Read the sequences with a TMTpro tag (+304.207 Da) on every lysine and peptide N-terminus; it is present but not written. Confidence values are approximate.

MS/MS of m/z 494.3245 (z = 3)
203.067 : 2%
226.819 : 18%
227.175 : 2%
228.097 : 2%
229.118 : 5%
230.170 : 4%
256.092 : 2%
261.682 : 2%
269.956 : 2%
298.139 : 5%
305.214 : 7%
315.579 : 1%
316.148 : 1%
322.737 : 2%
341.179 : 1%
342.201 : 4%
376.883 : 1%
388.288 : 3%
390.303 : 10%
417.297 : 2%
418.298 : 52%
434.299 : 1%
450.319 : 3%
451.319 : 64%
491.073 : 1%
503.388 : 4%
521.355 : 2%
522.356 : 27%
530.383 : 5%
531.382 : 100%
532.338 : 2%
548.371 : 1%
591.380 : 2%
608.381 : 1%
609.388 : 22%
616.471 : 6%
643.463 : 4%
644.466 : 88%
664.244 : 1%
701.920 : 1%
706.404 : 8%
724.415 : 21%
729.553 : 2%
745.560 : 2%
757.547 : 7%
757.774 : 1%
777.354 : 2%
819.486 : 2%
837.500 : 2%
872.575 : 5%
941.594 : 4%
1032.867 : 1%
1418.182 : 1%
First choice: IILLDSAK
Conf.: 99%
Modifications: only the fixed ones; Elemental formula: C56[13C]14H123N11[15N]4O18; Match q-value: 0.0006; Protein: Predicted exonuclease of the beta-lactamase family (Bd2036, Q6MLH4); Protein's organism: Bdellovibrio bacteriovorus; Precursor neutral mass: 1479.952 Da; Stretches of unproven order: none
Annotation:
531.38  b2
644.47  b3
451.32  y1
418.30  b1
522.36  y2
609.39  y3
724.42  y4
390.30  a1
706.40  y4-H2O
305.21  intact tag
757.55  b4
616.47  a3
872.58  b5
298.14  int. LDS-H2O
229.12  int. LD
342.20  int. LLD
503.39  a2
941.59  b6-H2O
591.38  y3-H2O
203.07  int. DS
837.50  y5
819.49  y5-H2O
532.34  y7(2+)
729.55  a4
227.18  int. IL
261.68  y2(2+)
316.15  int. LDS

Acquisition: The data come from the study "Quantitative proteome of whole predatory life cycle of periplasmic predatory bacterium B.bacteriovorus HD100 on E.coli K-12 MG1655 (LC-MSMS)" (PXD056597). The sample was taken from Bdellovibrio bacteriovorus HD100. The sample: strain: HD100 and K-12 MG1655; material: cell pellet; genotype: wild type; medium: Ca/HEPES buffer. Digested with trypsin. The spectra were recorded on Orbitrap Fusion Lumos.